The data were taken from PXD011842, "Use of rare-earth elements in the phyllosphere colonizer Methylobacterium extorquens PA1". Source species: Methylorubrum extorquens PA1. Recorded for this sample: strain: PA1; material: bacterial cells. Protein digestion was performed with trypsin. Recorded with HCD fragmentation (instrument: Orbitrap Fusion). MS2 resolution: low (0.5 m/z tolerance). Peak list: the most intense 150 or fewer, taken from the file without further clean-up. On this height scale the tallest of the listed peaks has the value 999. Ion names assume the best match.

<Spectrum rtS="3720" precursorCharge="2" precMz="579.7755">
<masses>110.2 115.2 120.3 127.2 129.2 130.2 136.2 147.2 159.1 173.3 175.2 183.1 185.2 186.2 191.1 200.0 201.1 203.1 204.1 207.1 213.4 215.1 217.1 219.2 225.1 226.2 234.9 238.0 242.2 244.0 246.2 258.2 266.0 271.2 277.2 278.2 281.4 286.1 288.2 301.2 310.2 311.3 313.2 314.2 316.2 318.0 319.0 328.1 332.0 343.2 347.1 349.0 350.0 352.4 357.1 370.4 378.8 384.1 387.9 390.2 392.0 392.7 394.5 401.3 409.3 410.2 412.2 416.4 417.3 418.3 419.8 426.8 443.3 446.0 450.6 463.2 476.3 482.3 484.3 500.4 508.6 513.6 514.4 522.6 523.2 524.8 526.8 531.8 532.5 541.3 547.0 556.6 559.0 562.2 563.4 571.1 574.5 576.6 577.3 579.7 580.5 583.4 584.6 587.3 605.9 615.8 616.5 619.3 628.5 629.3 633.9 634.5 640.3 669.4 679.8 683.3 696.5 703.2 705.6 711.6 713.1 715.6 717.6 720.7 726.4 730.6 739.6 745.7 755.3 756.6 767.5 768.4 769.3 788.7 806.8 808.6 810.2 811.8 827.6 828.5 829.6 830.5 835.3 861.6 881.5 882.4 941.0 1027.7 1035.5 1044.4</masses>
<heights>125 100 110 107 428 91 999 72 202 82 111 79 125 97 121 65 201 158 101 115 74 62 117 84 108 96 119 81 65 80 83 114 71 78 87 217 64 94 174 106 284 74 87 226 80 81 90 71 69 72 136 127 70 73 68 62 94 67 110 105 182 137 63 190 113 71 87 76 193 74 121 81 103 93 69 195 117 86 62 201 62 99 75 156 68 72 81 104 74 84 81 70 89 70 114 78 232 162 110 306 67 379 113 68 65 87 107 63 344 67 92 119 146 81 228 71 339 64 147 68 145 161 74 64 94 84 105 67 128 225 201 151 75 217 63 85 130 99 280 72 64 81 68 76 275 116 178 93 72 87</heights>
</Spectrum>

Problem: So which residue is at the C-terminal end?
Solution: Residue: lysine (K).

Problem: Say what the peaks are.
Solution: 147.2: y1 +K, 310.2: y2 +Y, 482.3: y4 +GD, 583.4: y5 +T, 696.5: y6 +I, 767.5: y7 +A, 881.5: y8 +N, 115.2: b1 +(+43.01)-A, 278.2: b2 +Y, 463.2: b4 +NA, 129.2: y1-H2O, 136.2: Imm-Y, 882.4: y8 isotope

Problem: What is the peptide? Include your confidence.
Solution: (+43.01)-AYNAITGDYK
Match confidence: probable
Next best: -